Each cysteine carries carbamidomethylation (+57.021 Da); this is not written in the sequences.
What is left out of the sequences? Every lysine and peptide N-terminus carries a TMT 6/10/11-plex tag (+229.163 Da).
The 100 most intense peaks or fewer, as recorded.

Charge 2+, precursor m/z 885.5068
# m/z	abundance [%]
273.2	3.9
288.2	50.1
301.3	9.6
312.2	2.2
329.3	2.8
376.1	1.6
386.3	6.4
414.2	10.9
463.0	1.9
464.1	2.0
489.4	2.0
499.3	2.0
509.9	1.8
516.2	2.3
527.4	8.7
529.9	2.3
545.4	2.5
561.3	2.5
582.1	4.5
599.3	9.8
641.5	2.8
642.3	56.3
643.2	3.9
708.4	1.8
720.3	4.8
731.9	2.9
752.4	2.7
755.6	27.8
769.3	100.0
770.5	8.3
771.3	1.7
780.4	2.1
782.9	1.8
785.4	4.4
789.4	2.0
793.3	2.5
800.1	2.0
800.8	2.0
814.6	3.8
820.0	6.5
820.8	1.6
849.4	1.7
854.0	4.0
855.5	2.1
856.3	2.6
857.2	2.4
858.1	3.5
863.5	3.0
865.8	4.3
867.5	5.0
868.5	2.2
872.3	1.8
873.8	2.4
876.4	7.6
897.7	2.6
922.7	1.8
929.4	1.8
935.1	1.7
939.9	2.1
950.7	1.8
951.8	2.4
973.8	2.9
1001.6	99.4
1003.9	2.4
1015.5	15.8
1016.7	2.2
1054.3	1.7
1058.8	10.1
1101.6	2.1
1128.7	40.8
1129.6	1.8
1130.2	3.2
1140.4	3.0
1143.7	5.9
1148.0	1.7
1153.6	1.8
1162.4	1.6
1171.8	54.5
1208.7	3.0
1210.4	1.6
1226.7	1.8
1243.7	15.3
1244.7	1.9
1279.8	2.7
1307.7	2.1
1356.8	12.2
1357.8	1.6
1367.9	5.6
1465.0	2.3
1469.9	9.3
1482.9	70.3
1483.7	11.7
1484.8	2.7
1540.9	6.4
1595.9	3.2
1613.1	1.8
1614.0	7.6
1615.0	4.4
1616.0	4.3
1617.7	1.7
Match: ALLDIMDGLPVN[Deamidated]IR (low, 50%) / AILDIMDGLPVN[Deamidated]IR (low, 50%)
Interpreted peaks (top candidate): y7 (769.3), b7 (1001.6), b12 (1482.9), b4 (642.3), b9 (1171.8), y2 (288.2), y10 (1128.7), b5 (755.6), y9 (1015.5), y11 (1243.7), y12 (1356.8), b12 M+1 (1483.7), b2 (414.2), b8 (1058.8), y5 (599.3), b1 (301.3), y13 (1469.9), b3 (527.4), y7 M+1 (770.5), a9 (1143.7), b11 (1367.9), y8-NH3 (867.5), a1 (273.2), b4 M+1 (643.2), b13 (1595.9), y7-NH3 (752.4), b12-H2O (1465.0), y9 M+1 (1016.7), y11 M+1 (1244.7), y10 M+1 (1129.6), y12 M+1 (1357.8)

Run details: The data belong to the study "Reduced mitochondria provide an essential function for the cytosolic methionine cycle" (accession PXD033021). Sample organism: Paratrimastix pyriformis. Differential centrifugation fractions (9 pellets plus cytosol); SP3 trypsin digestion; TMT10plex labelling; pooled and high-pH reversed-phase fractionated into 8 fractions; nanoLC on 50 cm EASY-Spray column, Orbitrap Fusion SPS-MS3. Sample details: material: cells; tmt channels: differential centrifugation subcellular fractions (LOPIT). Peptides were generated by digestion with trypsin. Instrument used: Orbitrap Fusion. Fragmentation used: CID. Fragment tolerance: 0.5 m/z.